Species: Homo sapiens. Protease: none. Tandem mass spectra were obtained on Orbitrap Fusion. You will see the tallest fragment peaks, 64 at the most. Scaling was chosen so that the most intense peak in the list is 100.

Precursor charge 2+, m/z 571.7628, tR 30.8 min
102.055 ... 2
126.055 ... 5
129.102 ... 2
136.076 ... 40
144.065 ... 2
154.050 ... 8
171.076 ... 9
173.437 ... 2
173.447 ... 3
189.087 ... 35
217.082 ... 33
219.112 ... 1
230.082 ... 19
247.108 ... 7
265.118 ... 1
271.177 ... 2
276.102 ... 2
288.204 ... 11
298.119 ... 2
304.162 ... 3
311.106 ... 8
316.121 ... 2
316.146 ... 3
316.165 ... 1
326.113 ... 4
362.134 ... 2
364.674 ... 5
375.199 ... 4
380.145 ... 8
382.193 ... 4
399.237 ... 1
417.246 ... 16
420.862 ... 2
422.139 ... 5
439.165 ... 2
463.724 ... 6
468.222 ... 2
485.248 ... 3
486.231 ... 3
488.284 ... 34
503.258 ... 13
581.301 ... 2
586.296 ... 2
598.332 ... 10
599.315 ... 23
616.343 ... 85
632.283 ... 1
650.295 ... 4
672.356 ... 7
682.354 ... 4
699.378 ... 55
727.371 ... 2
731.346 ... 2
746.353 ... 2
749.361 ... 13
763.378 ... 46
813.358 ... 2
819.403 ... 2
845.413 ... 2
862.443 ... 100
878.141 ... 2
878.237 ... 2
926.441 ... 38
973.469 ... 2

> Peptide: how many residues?
The peptide has 9 residues.

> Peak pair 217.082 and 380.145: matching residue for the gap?
Between the peaks lies a gap of 163.063, matching tyrosine (Y), for which the residue mass is 163.063.

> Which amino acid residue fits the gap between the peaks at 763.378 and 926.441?
A residue mass of 163.063, that of tyrosine (Y), matches the observed gap of 163.063.

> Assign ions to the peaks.
288.20 = y2 +RI, 417.25 = y3 +E, 488.28 = y4 +A, 616.34 = y5 +Q, 763.38 = y6 +M(+15.99), 382.19 = y6(2+), 926.44 = y7 +Y, 463.72 = y7(2+), 217.08 = b2 +SE, 380.15 = b3 +Y, 271.18 = y2-17, 399.24 = y3-18, 598.33 = y5-18, 599.32 = y5-17, 699.38 = y6-64, 746.35 = y6-17, 862.44 = y7-64, 362.13 = b3-18, 189.09 = a2, 276.10 = internal M(+15.99)Q, 311.11 = internal YM(+15.99), 439.17 = internal YM(+15.99)Q, 485.25 = internal QAER, 102.06 = Imm-E, 136.08 = Imm-Y

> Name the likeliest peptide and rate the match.
1. SEYM(+15.99)QAERI - very high, 99%

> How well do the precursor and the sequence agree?
The theoretical m/z is 571.7610, which gives an error of +3.2 ppm.

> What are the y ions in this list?
y2, y3, y4, y5, y6 and y7.

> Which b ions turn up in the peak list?
b2 and b3.